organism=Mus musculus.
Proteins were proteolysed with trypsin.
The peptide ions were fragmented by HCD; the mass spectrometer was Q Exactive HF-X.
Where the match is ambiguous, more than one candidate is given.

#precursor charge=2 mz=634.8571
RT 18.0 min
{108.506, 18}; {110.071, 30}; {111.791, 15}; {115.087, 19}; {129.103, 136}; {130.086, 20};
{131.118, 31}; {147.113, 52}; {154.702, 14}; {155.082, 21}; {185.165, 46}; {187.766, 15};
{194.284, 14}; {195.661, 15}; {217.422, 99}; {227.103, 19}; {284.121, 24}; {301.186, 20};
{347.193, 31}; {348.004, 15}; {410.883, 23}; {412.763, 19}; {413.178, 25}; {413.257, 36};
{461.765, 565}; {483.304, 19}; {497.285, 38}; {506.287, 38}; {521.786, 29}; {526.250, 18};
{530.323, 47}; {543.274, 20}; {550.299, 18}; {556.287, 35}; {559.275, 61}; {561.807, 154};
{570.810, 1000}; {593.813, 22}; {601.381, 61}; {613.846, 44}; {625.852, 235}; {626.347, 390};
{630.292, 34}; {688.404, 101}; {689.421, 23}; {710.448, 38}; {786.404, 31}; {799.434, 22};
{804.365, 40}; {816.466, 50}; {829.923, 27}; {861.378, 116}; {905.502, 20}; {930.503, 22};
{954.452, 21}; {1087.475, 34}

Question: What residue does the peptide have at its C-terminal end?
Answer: Residue: lysine (K).

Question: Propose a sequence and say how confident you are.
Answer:
1. VLNRARPDAEK, probability 98%

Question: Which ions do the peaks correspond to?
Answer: 461.765 is b8 2+ | 626.347 is prec-NH3 2+ | 625.852 is prec-H2O 2+ | 561.807 is b10 2+ | 129.103 is y1-H2O | 559.275 is y5 | 147.113 is y1 | 185.165 is a2 | 497.285 is b9 2+ | 710.448 is b6 | 786.404 is y7 | 347.193 is y3 | 905.502 is b8-NH3 | 130.086 is y1-NH3 | 483.304 is b4
Probably co-isolated: RQNGSSSSGPEQSAGGIRK (3+), giving 601.381 is y6 | 630.292 is b6 | 804.365 is b8 | 816.466 is y8 | 861.378 is b9 | 1087.475 is b11